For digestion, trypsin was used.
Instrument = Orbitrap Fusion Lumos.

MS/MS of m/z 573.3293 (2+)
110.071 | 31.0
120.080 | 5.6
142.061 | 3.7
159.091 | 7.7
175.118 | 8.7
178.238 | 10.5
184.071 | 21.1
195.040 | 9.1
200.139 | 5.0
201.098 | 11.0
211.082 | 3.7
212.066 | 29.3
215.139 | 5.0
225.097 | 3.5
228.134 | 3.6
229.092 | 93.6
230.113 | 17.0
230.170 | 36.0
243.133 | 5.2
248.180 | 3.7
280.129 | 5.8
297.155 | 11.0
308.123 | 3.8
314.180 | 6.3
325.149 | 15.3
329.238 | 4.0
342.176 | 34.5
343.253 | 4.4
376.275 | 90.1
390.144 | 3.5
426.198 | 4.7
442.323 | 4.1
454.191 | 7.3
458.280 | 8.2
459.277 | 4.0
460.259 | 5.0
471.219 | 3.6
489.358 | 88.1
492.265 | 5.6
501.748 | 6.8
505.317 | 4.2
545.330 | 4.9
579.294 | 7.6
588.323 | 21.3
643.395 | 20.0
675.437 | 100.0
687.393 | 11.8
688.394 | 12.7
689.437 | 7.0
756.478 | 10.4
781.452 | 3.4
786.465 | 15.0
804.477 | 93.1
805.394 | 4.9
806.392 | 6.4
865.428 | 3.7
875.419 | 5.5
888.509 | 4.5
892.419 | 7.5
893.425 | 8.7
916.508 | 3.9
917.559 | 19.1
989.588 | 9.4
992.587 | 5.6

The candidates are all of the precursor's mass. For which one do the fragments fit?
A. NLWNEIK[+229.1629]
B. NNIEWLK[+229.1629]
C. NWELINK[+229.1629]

B: NNIEWLK[+229.1629]. Totals of matched b and y ions: 3 for A, 8 for B and 1 for C.

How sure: high
What each peak is:
y1 376.275
y2 489.358
y3 675.437
y4 804.477
y5 917.559
b2 229.092
b3 342.176
b4 471.219
y4-H2O 786.465
b2-H2O 211.082
b2-NH3 212.066
b3-NH3 325.149
b4-NH3 454.191
a2 201.098
a3 314.180
internal NI-CO 200.139
internal IE-CO 215.139
internal NI 228.134
internal IE 243.133
imm W 159.091
intact tag 230.170